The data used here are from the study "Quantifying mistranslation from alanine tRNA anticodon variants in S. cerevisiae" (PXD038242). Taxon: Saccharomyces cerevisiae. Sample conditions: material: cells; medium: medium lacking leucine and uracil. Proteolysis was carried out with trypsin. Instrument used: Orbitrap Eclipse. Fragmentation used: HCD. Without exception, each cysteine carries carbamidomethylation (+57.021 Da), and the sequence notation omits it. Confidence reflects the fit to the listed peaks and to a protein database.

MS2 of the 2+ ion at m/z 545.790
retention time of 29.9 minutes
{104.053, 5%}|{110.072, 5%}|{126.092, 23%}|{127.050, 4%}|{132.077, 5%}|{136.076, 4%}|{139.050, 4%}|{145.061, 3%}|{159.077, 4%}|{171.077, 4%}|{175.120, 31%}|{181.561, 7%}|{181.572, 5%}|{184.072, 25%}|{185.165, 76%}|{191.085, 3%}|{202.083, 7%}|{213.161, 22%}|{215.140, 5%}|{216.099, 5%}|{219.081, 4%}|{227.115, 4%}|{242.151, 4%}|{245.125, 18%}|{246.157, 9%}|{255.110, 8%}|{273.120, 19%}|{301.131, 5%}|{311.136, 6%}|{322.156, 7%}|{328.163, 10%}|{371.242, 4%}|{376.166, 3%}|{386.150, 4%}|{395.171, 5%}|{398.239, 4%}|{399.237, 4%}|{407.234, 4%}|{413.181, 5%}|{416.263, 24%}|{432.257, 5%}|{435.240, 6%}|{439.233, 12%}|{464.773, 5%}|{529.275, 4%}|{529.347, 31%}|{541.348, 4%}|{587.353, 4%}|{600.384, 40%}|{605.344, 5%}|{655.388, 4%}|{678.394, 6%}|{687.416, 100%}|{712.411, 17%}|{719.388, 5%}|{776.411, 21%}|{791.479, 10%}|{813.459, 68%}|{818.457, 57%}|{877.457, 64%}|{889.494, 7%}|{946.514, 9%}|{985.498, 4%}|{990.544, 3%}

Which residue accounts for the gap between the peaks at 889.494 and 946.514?
Between the peaks lies a gap of 57.020, matching glycine (G), for which the residue mass is 57.021.

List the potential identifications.
GSGAMSAIK[Acetyl]AR
ID confidence: 99%
Close rivals: -

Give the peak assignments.
y1 = 175.12, y2 = 246.16, y3 = 416.26, y4 = 529.35, y5 = 600.38, y6 = 687.42, y7 = 818.46, y8 = 889.49, y9 = 946.51, b2 = 145.06, b3 = 202.08, b4 = 273.12, y3-NH3 = 399.24, b2-H2O = 127.05, b3-H2O = 184.07, b4-H2O = 255.11, b5-H2O = 386.15, a4 = 245.13, internal SA = 159.08, internal MS-CO = 191.09, internal SGA = 216.10, internal MS = 219.08, internal K[Acetyl]A = 242.15, imm(M) = 104.05, imm(K(ac)-NH3) = 126.09